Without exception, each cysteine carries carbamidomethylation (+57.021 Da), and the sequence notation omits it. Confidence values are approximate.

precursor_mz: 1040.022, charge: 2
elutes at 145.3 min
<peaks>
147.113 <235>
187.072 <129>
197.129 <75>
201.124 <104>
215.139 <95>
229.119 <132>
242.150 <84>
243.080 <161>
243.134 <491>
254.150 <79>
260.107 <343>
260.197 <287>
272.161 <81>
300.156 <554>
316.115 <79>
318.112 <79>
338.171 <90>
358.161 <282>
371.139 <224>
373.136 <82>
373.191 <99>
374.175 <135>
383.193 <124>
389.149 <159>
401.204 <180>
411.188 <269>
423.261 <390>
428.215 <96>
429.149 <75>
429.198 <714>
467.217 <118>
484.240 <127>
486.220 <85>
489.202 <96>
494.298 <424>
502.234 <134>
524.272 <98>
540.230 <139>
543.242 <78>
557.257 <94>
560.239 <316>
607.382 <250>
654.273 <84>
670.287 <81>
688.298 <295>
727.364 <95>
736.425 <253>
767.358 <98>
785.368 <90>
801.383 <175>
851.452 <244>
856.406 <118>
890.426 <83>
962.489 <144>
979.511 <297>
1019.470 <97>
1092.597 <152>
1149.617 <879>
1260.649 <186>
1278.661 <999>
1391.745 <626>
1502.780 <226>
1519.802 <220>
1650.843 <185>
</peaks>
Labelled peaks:
* 147.113 = y1+ +K
* 260.197 = y2+ +L
* 423.261 = y3+ +Y
* 494.298 = y4+ +A
* 607.382 = y5+ +L
* 736.425 = y6+ +E
* 851.452 = y7+ +D
* 979.511 = y8+ +Q
* 1092.597 = y9+ +L
* 1149.617 = y10+ +G
* 1278.661 = y11+ +E
* 1391.745 = y12+ +I
* 1519.802 = y13+ +Q
* 1650.843 = y14+ +M
* 187.072 = b2+ +AD
* 300.156 = b3+ +L
* 429.198 = b4+ +E
* 560.239 = b5+ +M
* 688.298 = b6+ +Q
* 801.383 = b7+ +I
* 962.489 = y8-NH3+
* 1260.649 = y11-H2O+
* 1502.780 = y13-NH3+
* 411.188 = b4-H2O+
* 670.287 = b6-H2O+
* 272.161 = a3+
* 401.204 = a4+
* 201.124 = int. DL-CO
* 215.139 = int. LE-CO
* 229.119 = int. DL
* 242.150 = int. QI
* 243.134 = int. LE
* 260.107 = int. MQ
* 358.161 = int. DLE
* 371.139 = int. EMQ-H2O
* 373.136 = int. QDE
* 373.191 = int. MQI
* 374.175 = int. LEM
* 389.149 = int. EMQ
* 428.215 = int. QIEG
* 486.220 = int. LQDE
* 489.202 = int. DLEM
* 502.234 = int. LEMQ
Hits:
* ADLEMQIEGLQDELAYLK (0.99)
Molecular formula: C91H147N21O32S
Explained intensity: 85%
Bond coverage: 16 of 17
From protein: Keratin 93 (krt94, A0A8C4ILG3)
Position in protein: 198-215
Organism: Dicentrarchus labrax

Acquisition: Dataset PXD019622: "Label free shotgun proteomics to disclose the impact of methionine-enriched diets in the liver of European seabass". Biological source: Dicentrarchus labrax. The protein sample was treated with trypsin for digestion. Acquisition instrument: Q Exactive.